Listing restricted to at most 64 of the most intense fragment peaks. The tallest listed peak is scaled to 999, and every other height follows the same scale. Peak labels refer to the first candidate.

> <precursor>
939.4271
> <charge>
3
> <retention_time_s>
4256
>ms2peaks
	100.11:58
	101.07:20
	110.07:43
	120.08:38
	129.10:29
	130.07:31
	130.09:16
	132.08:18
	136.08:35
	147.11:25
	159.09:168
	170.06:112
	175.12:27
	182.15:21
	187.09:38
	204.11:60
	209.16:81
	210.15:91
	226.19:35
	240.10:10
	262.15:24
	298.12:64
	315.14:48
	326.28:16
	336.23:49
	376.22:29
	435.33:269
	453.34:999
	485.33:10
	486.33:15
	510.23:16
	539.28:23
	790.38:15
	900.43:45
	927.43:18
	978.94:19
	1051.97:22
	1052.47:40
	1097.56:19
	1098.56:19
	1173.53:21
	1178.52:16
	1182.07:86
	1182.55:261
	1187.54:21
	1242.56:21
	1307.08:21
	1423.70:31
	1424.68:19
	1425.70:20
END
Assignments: 101.07 [immonium Q]; 110.07 [immonium H]; 120.08 [immonium F]; 129.10 [y1-H2O]; 130.09 [y1-NH3]; 136.08 [immonium Y]; 147.11 [y1]; 159.09 [immonium W]; 298.12 [b2-NH3]; 315.14 [b2]; 376.22 [y3]; 539.28 [y4]; 790.38 [y6]; 927.43 [y7]; 1051.97 [y17++]; 1052.47 [y17++ isotope]; 1178.52 [y20-NH3++]; 1242.56 [y21-H2O++]; 1307.08 [y22-NH3++]
Potential peptides:
1) WQEGNVFSC(+71.04)SVMHEALHNHYTQK [long shot]

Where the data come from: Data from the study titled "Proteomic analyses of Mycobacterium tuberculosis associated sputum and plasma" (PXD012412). Species listed for the study: Mycobacterium tuberculosis and Homo sapiens. Sample details: extract: FASP tryptic digest. Protein digestion was performed with trypsin. Data were collected with HCD fragmentation on Q Exactive.